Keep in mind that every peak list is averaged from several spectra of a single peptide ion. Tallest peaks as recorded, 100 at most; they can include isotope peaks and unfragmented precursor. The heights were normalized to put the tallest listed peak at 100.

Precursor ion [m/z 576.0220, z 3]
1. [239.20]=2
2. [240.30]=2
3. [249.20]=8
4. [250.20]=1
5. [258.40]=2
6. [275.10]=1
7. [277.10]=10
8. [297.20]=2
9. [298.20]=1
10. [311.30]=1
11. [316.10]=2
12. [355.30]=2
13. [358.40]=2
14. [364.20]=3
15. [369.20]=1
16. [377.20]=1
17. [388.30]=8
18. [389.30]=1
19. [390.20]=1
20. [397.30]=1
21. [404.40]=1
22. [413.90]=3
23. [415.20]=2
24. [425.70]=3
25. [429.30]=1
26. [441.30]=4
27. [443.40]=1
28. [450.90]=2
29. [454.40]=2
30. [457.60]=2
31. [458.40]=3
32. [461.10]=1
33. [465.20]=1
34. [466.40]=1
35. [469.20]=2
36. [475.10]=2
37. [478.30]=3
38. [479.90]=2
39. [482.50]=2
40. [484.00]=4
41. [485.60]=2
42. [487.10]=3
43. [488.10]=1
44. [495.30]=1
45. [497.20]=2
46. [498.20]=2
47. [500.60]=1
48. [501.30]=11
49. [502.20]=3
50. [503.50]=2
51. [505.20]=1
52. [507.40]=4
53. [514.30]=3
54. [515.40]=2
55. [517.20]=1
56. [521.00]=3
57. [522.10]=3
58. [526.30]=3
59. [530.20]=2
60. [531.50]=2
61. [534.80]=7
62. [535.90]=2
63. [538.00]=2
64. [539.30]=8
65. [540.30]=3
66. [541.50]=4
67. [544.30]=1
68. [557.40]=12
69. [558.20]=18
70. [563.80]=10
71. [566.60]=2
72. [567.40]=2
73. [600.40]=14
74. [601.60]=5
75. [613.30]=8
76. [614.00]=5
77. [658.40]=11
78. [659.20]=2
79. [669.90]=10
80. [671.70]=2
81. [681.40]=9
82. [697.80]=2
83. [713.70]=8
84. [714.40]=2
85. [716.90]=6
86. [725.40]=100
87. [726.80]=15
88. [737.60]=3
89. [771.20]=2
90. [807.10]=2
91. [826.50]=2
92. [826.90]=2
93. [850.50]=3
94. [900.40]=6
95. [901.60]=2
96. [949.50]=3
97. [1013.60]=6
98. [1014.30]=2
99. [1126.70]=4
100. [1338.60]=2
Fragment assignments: a2 = 249.20 | b2 = 277.10 | y3 = 388.30 | y3 iso1 = 389.30 | y7^2 = 413.90 | y8^2 = 478.30 | y4 = 501.30 | b9^2 = 507.40 | y9^2 = 534.80 | b10^2 = 563.80 | y5 = 600.40 | y5 iso1 = 601.60 | b11^2 or y11^2 = 613.30 | b6 = 658.40 | b12^2 = 669.90 | y6 = 713.70 | y13^2 = 725.40 | b13^2 = 726.80 | y7 = 826.50 | b8 = 900.40 | b8 iso1 = 901.60 | b9 = 1013.60 | b10 = 1126.70
Likeliest peptide: YLPQGVLELLVLLQK (0.99)
Molecular formula: C83H140N18O21
Calculated monoisotopic mass: 1725.0440 Da
Bond coverage: 9 of 14
Source protein: Uncharacterized protein C14G10.02 (SPCC14G10.02, O74415)
Residues: 1067-1081
Taxon: Schizosaccharomyces pombe

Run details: Sample from Schizosaccharomyces pombe. The spectra were recorded with CID fragmentation. Fragment tolerance: 0.5 m/z.